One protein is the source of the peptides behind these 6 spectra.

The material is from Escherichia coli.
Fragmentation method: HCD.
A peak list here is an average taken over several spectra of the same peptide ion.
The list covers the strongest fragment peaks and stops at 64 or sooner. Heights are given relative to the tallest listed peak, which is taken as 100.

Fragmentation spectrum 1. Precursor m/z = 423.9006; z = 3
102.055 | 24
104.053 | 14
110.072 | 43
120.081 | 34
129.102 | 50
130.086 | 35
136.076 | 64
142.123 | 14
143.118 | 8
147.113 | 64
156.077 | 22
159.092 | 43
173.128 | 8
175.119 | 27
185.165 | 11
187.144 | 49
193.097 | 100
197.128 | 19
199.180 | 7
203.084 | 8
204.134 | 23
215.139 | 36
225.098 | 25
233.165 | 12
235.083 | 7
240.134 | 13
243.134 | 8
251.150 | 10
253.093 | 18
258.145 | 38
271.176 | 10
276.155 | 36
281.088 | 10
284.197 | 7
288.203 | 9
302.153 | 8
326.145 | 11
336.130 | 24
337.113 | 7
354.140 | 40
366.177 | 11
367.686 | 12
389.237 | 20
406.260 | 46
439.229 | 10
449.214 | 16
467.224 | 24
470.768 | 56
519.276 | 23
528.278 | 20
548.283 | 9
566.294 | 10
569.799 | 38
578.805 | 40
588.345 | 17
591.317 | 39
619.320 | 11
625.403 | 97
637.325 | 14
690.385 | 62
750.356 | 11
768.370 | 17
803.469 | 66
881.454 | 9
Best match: ITN(+0.98)HLVAMIEK (99%)
Matched peaks:
y1 147.113
y2 276.155
y3 389.237
y5 591.317
y6 690.385
y7 803.469
y8^2 470.768
y9^2 528.278
y10^2 578.805
b2 215.139
b4 467.224
b8 881.454
y1-H2O 129.102
y1-NH3 130.086
y2-H2O 258.145
y9-H2O^2 519.276
y10-H2O^2 569.799
b2-H2O 197.128
b4-H2O 449.214
a2 187.144
a4 439.229
int AM 203.084
int N(+0.98)H-CO 225.098
int IE 243.134
int HL 251.150
int N(+0.98)H 253.093
int LVA 284.197
int VAM 302.153
int TN(+0.98)H-H2O 336.130
int TN(+0.98)H 354.140
int N(+0.98)HL 366.177
immonium E 102.055
immonium M 104.053
immonium H 110.072

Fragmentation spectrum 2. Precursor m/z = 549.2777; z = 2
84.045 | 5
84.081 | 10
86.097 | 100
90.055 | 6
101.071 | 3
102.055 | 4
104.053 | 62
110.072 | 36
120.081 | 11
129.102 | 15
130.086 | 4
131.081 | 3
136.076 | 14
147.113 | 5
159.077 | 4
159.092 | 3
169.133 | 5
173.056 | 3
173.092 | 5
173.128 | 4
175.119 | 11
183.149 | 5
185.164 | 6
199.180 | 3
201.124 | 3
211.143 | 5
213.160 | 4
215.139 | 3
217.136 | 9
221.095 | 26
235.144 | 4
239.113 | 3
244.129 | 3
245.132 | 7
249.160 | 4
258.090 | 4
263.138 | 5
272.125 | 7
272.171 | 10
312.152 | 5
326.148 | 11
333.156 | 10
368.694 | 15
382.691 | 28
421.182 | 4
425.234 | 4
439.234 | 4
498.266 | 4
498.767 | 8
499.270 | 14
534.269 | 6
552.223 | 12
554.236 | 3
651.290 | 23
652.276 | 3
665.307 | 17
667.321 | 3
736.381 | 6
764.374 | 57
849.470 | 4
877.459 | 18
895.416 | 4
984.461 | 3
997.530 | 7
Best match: IPADHMVLMA (99%)
Matched peaks:
y1 90.055
y2 221.095
y9 984.461
b2 211.143
b5 534.269
b6 665.307
b6^2 333.156
b7 764.374
b7^2 382.691
b8 877.459
b8^2 439.234
a2 183.149
a7 736.381
a8 849.470
int VL-CO 185.164
int VL 213.160
int LM-CO 217.136
int LM 245.132
int PADH 421.182
int PADHM 552.223
int PADHMV 651.290
immonium L/I 86.097
immonium M 104.053
immonium H 110.072

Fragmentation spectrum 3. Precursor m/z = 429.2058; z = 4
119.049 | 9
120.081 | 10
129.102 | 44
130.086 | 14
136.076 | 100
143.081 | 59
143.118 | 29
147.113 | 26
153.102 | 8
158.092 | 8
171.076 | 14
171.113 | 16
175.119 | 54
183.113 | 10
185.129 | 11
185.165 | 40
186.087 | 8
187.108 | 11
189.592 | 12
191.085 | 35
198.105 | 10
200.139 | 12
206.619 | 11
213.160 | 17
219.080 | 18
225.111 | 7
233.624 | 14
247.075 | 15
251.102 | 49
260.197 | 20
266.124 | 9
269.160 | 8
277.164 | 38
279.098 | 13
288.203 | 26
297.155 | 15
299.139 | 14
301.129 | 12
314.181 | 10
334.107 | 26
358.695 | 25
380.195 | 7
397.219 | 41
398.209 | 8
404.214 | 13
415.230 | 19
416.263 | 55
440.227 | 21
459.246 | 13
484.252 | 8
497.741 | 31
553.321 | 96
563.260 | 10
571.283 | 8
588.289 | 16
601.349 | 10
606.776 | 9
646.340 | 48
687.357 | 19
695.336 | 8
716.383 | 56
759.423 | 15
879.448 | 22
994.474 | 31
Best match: KANTSSMDYYHQLR (99%)
Matched peaks:
y1 175.119
y2 288.203
y3 416.263
y4 553.321
y4^2 277.164
y5 716.383
y5^2 358.695
y6 879.448
y6^2 440.227
y7 994.474
y7^2 497.741
y8^2 563.260
y9^2 606.776
b2 200.139
b3 314.181
b4 415.230
y1-NH3 158.092
b2-NH3 183.113
b3-NH3 297.155
b4-H2O 397.219
b5-H2O 484.252
b6-H2O 571.283
int AN 186.087
int SM-CO 191.085
int SM 219.080
int MD 247.075
int DY-CO 251.102
int HQ 266.124
int DY 279.098
int YH 301.129
int SMD 334.107
immonium Y 136.076

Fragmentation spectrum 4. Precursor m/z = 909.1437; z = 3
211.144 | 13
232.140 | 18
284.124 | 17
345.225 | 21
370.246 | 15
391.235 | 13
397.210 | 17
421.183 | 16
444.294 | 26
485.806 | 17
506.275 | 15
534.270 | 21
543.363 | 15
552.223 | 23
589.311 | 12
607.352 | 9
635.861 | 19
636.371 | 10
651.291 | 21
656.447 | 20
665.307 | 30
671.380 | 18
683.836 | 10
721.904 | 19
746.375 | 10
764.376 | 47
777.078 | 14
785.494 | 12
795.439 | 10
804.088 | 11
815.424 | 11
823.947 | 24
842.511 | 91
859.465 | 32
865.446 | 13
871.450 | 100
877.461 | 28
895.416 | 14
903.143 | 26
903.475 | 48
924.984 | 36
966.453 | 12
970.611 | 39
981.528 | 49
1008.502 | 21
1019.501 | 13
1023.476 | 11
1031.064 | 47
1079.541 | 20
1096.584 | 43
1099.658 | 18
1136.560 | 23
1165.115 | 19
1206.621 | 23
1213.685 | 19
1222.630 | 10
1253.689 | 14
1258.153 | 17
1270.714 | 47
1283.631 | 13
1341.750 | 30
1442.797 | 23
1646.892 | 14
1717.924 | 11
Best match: IPADHMVLMAGFTAGNEKGELVVLGR (99%)
Matched peaks:
y2 232.140
y3 345.225
y4 444.294
y5 543.363
y6 656.447
y7 785.494
y8 842.511
y9 970.611
y9^2 485.806
y10 1099.658
y11 1213.685
y11^2 607.352
y12 1270.714
y12^2 635.861
y13 1341.750
y13^2 671.380
y14 1442.797
y14^2 721.904
y15^2 795.439
y16 1646.892
y16^2 823.947
y17 1717.924
y17^2 859.465
y18^2 924.984
y19^2 981.528
y20^2 1031.064
y21^2 1096.584
y22^2 1165.115
y23^2 1222.630
y23^3 815.424
y24^2 1258.153
y25^3 871.450
b2 211.144
b4 397.210
b5 534.270
b6 665.307
b7 764.376
b8 877.461
b9 1008.502
b10 1079.541
b11 1136.560
b12 1283.631
y12-NH3 1253.689
b13-H2O^2 683.836
a5 506.275
precursor-H2O^3 903.143
precursor-NH3^3 903.475
int PAD 284.124
int PADH 421.183
int PADHM 552.223
int PADHMV 651.291
y12^2 13C 636.371

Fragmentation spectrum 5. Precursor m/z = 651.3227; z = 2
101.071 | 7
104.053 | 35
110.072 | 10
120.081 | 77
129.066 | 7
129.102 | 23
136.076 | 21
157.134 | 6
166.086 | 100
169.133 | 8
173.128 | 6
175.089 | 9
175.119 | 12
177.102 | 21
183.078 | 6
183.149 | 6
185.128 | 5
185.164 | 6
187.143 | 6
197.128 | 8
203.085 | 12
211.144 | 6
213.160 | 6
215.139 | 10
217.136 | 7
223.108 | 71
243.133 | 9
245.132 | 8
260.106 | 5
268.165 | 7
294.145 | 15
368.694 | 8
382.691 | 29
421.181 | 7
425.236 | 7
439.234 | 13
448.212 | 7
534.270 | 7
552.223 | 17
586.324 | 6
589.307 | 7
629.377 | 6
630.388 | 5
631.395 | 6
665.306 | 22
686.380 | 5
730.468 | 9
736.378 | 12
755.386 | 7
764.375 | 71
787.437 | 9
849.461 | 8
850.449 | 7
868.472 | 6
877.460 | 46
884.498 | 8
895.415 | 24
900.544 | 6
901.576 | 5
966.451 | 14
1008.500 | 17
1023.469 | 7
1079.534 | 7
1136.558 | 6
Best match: IPADHMVLMAGF (99%)
Matched peaks:
y1 166.086
y2 223.108
y3 294.145
b2 211.144
b5 534.270
b6 665.306
b7 764.375
b7^2 382.691
b8 877.460
b8^2 439.234
b9 1008.500
b10 1079.534
b11 1136.558
a2 183.149
a7 736.378
a8 849.461
int AG-CO 101.071
int AG 129.066
int MA-CO 175.089
int VL-CO 185.164
int MA 203.085
int VL 213.160
int LM-CO 217.136
int LM 245.132
int MAG 260.106
int PADH 421.181
int PADHM 552.223
immonium M 104.053
immonium H 110.072
immonium F 120.081

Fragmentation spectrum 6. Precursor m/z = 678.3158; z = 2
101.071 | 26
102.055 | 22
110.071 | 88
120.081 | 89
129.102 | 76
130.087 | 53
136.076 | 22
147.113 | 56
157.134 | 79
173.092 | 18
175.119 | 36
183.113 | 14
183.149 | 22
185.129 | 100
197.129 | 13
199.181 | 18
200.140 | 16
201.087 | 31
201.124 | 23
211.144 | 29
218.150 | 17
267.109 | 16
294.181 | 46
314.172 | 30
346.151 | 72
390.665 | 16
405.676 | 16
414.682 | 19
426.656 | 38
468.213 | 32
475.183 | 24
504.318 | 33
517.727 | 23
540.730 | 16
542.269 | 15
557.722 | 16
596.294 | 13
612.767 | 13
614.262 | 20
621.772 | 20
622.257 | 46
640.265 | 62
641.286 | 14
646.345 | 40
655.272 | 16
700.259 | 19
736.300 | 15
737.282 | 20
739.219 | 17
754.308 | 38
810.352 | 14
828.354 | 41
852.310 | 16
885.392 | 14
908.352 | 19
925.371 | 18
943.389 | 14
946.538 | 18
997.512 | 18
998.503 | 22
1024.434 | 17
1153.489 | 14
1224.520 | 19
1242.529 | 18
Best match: IAEVDGNDPLFK + a potassium ion in place of a proton (+37.956 Da) (site open) (99%)
Matched peaks:
y1 147.113
y2 294.181
y4 504.318
y7 828.354
y7^2 414.682
y8 943.389
y11 1242.529
y11^2 621.772
b2 185.129
b3 314.172
b8 852.310
y1-H2O 129.102
y1-NH3 130.087
y5-NH3 640.265
y6-NH3 754.308
y7-H2O 810.352
y7-H2O^2 405.676
y8-H2O 925.371
y9-H2O 1024.434
y10-H2O 1153.489
y11-H2O 1224.520
y11-H2O^2 612.767
a2 157.134
int AE-CO 173.092
int PL-CO 183.149
int AE 201.087
int PL 211.144
immonium E 102.055
immonium F 120.081

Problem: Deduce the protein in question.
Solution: Bifunctional aspartokinase/homoserine dehydrogenase 1 (thrA, P00561).

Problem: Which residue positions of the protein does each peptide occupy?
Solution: ITNHLVAMIEK (43-53), IPADHMVLMA (179-188), IPADHMVLMAGF (179-190), IPADHMVLMAGFTAGNEKGELVVLGR (179-204), KANTSSMDYYHQLR (580-593), IAEVDGNDPLFK (759-770).

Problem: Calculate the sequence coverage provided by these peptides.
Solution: 63 of 820 residues, which is 8%.